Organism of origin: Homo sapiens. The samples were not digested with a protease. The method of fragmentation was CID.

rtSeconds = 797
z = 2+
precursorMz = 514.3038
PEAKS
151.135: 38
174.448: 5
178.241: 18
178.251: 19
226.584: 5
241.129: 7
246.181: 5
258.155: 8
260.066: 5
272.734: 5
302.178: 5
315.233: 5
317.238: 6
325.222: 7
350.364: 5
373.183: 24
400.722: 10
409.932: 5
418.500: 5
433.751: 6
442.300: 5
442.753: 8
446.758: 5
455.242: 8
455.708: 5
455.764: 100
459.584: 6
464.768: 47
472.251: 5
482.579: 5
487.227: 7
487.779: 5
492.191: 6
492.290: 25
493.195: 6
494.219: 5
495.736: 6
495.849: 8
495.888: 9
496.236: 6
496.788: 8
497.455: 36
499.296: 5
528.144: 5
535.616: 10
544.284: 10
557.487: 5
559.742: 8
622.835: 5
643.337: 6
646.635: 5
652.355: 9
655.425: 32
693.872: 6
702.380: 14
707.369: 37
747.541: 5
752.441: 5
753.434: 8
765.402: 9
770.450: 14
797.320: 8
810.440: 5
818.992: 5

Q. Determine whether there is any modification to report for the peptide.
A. None.

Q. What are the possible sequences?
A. TRDGRPVKV, 99%

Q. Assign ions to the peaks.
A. 455.764 [b8++]; 655.425 [y6]; 373.183 [b3]; 770.450 [y7]; 765.402 [b7-NH3]; 258.155 [b2]; 241.129 [b2-NH3]; 325.222 [internal PVK]; 246.181 [y2]; 752.441 [y7-H2O]; 446.758 [b8-H2O++]; 442.300 [y4]